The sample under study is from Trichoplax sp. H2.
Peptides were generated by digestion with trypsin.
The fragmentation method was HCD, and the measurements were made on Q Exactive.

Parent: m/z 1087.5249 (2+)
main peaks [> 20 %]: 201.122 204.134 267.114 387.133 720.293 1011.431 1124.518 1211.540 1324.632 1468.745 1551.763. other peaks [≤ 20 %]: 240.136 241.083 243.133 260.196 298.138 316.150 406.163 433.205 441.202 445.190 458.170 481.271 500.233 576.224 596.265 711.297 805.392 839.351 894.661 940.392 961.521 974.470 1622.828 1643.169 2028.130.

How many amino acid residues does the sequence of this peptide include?
It contains 20 residues.

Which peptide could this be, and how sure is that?
YMGSLANILSIATQDYNDGK (prob. 99%)

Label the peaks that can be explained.
internal SL = 201.122; y2+ = 204.134; a2+ = 267.114; y4+ = 433.205; y5+ = 596.265; y6+ = 711.297; b7-NH3+ = 720.293; y7+ = 839.351; y8+ = 940.392; y9+ = 1011.431; y10+ = 1124.518; y11+ = 1211.540; y12+ = 1324.632; y14+ = 1551.763; y15+ = 1622.828